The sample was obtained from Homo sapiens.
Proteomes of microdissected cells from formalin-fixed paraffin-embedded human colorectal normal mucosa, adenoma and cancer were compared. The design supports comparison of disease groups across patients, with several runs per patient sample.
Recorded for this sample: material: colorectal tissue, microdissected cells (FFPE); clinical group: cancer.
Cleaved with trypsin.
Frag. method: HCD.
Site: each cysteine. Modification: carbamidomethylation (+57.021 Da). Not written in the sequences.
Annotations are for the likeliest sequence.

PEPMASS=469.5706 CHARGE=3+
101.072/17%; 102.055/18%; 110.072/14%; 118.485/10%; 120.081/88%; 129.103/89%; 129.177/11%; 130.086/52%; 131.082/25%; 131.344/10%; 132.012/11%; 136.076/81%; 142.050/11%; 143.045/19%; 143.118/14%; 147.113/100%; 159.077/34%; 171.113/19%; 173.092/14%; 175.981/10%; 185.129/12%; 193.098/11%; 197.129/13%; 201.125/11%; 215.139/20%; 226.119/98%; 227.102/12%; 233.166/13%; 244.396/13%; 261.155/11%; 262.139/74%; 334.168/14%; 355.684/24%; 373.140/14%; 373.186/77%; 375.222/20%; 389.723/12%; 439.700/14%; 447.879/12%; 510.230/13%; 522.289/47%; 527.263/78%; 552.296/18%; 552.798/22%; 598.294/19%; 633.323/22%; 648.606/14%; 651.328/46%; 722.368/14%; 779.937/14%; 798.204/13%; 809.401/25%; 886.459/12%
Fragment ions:
| m/z | ion |
|---|---|
| 101.072 | Q immonium |
| 102.055 | E immonium |
| 120.081 | F immonium |
| 129.103 | y1-H2O |
| 130.086 | y1-NH3 |
| 131.082 | internal AS-CO |
| 147.113 | y1 |
| 159.077 | internal AS |
| 226.119 | b2 |
| 262.139 | y2 |
| 373.186 | b3 |
| 375.222 | y3 |
| 510.230 | b5-NH3 |
| 522.289 | y4 |
| 527.263 | b5 |
| 598.294 | b6 |
| 633.323 | y5-H2O |
| 651.328 | y5 |
| 722.368 | y6 |
| 809.401 | y7 |
Top hit: PQFPGASAEFIDK, 99%
Molecular formula: C65H95N15O20
Mass error: +1.6 ppm
Explained intensity: 65%
From protein: 2-oxoisovalerate dehydrogenase subunit alpha, mitochondrial (BCKDHA, P12694)
Organism: Homo sapiens
Measured neutral mass: 1405.690 Da
Stretches of unproven order: P1-Q2, P4-G5